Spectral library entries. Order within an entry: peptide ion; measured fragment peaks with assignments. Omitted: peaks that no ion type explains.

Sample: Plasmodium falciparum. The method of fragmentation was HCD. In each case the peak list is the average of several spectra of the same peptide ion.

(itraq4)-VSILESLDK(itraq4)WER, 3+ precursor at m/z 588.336
1. 145.11 = 162 "tag ion"
2. 158.09 = 50 "y1-NH3"
3. 175.12 = 171 "y1"
4. 313.20 = 52 "b2-H2O"
5. 331.21 = 61 "b2"
6. 381.72 = 1000 "y4++"
7. 416.30 = 112 "a3"
8. 426.28 = 127 "b3-H2O"
9. 439.23 = 68 "y5++"
10. 444.29 = 170 "b3"
11. 490.24 = 116 "y3"
12. 495.78 = 51 "y6++"
13. 539.29 = 506 "y7++"
14. 557.38 = 176 "b4"
15. 582.33 = 287 "parent-H2O+++"
16. 594.81 = 67 "y8-H2O++"
17. 603.81 = 112 "y8++"
18. 604.32 = 116 "y8++ isotope"
19. 637.38 = 82 "b9++"
20. 660.36 = 270 "y9++"
21. 686.42 = 182 "b5"
22. 716.90 = 72 "y10++"
23. 755.44 = 66 "b6-H2O"
24. 760.41 = 456 "y11++"
25. 762.44 = 189 "y4"
26. 794.95 = 89 "b11++"
27. 795.45 = 108 "b11++ isotope"
28. 877.46 = 84 "y5"
29. 1001.57 = 129 "b8"
How sure: 99%

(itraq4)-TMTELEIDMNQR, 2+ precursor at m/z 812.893
1. 145.11 = 137 "tag ion"
2. 175.12 = 60 "y1"
3. 218.16 = 134 "a1"
4. 246.16 = 104 "b1"
5. 400.19 = 43 "y3-NH3"
6. 417.22 = 66 "y3"
7. 460.23 = 229 "b3-H2O"
8. 478.25 = 46 "b3"
9. 548.26 = 1000 "y4"
10. 579.29 = 87 "a4"
11. 589.28 = 120 "b4-H2O"
12. 607.29 = 396 "b4"
13. 646.27 = 51 "y5-NH3"
14. 663.29 = 180 "y5"
15. 720.37 = 109 "b5"
16. 776.37 = 198 "y6"
17. 803.89 = 92 "parent-H2O++"
18. 849.42 = 150 "b6"
19. 905.41 = 188 "y7"
20. 1018.50 = 134 "y8"
How sure: 99%

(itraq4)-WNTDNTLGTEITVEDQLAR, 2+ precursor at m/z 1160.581
1. 145.11 = 654 "tag ion"
2. 175.12 = 566 "y1"
3. 246.16 = 115 "y2"
4. 303.19 = 117 "a1"
5. 331.19 = 579 "b1"
6. 445.23 = 373 "b2"
7. 487.30 = 974 "y4"
8. 528.27 = 291 "b3-H2O"
9. 546.28 = 174 "b3"
10. 602.33 = 230 "y5"
11. 661.31 = 1000 "b4"
12. 731.37 = 247 "y6"
13. 775.35 = 460 "b5"
14. 848.40 = 121 "a6"
15. 858.39 = 262 "b6-H2O"
16. 876.40 = 248 "b6"
17. 877.40 = 250 "b6 isotope"
18. 931.49 = 349 "y8"
19. 932.49 = 350 "y8 isotope"
20. 989.48 = 207 "b7"
21. 1044.57 = 161 "y9"
22. 1151.59 = 208 "parent-H2O++"
23. 1152.07 = 569 "parent-NH3++"
24. 1173.61 = 136 "y10"
25. 1274.65 = 107 "y11"
26. 1275.67 = 107 "y11 isotope"
27. 1331.69 = 582 "y12"
28. 1444.76 = 133 "y13"
29. 1445.77 = 199 "y13 isotope"
How sure: 99%

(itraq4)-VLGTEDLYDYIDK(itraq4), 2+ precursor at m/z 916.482
1. 102.06 = 101 "imm(E)"
2. 136.08 = 509 "imm(Y)"
3. 145.11 = 613 "tag ion"
4. 216.18 = 118 "a1"
5. 244.18 = 166 "b1"
6. 291.22 = 1000 "y1"
7. 406.24 = 186 "y2"
8. 414.28 = 68 "b3"
9. 497.32 = 62 "b4-H2O"
10. 519.33 = 92 "y3"
11. 682.39 = 201 "y4"
12. 759.40 = 245 "b6"
13. 786.38 = 266 "y12-NH3++"
14. 797.42 = 95 "y5"
15. 872.48 = 80 "b7"
16. 960.48 = 97 "y6"
17. 1073.57 = 73 "y7"
18. 1150.58 = 81 "b9"
How sure: 99%

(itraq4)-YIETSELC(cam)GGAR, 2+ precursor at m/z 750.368
1. 136.08 = 298 "imm(Y)"
2. 145.11 = 685 "tag ion"
3. 158.09 = 131 "y1-NH3"
4. 175.12 = 249 "y1"
5. 308.17 = 272 "b1"
6. 343.17 = 93 "y4-NH3"
7. 360.20 = 261 "y4"
8. 421.26 = 189 "b2"
9. 503.20 = 165 "y5-NH3"
10. 520.23 = 495 "y5"
11. 522.30 = 209 "a3"
12. 550.30 = 1000 "b3"
13. 633.31 = 778 "y6"
14. 651.35 = 171 "b4"
15. 720.37 = 151 "b5-H2O"
16. 741.36 = 199 "parent-H2O++"
17. 741.86 = 214 "parent-H2O++ isotope"
18. 762.35 = 295 "y7"
19. 849.39 = 805 "y8"
20. 867.42 = 225 "b6"
21. 950.43 = 894 "y9"
22. 1079.47 = 487 "y10"
23. 1192.56 = 269 "y11"
How sure: 99%

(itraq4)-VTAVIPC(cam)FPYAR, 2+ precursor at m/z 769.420
1. 136.08 = 292 "imm(Y)"
2. 145.11 = 437 "tag ion"
3. 158.09 = 57 "y1-NH3"
4. 175.12 = 223 "y1"
5. 216.18 = 112 "a1"
6. 229.13 = 45 "y2-NH3"
7. 230.10 = 56 "internal PC(cam)-CO"
8. 233.13 = 91 "internal PY-CO"
9. 244.18 = 153 "b1"
10. 246.16 = 64 "y2"
11. 258.09 = 190 "internal PC(cam)"
12. 261.12 = 107 "internal PY"
13. 327.22 = 90 "b2-H2O"
14. 332.16 = 87 "internal PYA"
15. 345.22 = 179 "b2"
16. 388.27 = 166 "a3"
17. 398.25 = 180 "b3-H2O"
18. 416.26 = 1000 "b3"
19. 487.34 = 264 "a4"
20. 489.25 = 253 "y4-NH3"
21. 497.32 = 46 "b4-H2O"
22. 506.27 = 226 "y4"
23. 515.33 = 743 "b4"
24. 628.41 = 163 "b5"
25. 636.31 = 86 "y5-NH3"
26. 653.34 = 105 "y5"
27. 736.31 = 45 "internal PC(cam)FPYA"
28. 813.37 = 33 "y6"
29. 893.40 = 105 "y7-NH3"
30. 910.42 = 959 "y7"
31. 1023.51 = 260 "y8"
32. 1122.58 = 93 "y9"
33. 1193.61 = 75 "y10"
34. 1294.66 = 141 "y11"
How sure: 99%